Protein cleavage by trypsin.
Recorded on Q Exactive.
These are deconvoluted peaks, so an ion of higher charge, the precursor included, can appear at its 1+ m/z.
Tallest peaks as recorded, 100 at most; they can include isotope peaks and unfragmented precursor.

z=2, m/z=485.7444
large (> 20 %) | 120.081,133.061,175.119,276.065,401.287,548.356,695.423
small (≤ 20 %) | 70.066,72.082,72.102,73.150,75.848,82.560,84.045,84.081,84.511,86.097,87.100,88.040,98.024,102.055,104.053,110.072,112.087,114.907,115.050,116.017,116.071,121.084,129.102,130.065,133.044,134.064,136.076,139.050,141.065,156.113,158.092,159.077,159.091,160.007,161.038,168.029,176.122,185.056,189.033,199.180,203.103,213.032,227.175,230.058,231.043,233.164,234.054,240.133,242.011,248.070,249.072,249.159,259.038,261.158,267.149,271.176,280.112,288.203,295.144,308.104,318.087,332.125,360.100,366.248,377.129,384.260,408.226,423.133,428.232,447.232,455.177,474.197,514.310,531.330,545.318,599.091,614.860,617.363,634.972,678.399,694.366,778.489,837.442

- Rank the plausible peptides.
  DC(cam)FFLLR - 98%

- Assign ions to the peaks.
  Imm-L/I (86.097), Imm-L/I isotope (87.100), a1 (88.040), Imm-R-NH3 (112.087), Imm-F (120.081), Imm-F isotope (121.084), Imm-C(cam) (133.044), y1-NH3 (158.092), y1 (175.119), y1 isotope (176.122), LL-CO internal (199.180), LL internal (227.175), FL-CO internal (233.164), a2 (248.070), a2 isotope (249.072), FL internal (261.158), FF-CO internal (267.149), y2-NH3 (271.176), b2 (276.065), C(cam)F-CO internal (280.112), y2 (288.203), FF internal (295.144), C(cam)F internal (308.104), y3-NH3 (384.260), y3 (401.287), FFL internal (408.226), b3 (423.133), y6 2+ (428.232), C(cam)FF internal (455.177), y4-NH3 (531.330), y4 (548.356), y5-NH3 (678.399), y5 (695.423)

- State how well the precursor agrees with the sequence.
  Calculation gives m/z 485.7444, hence an error of 0.0 ppm.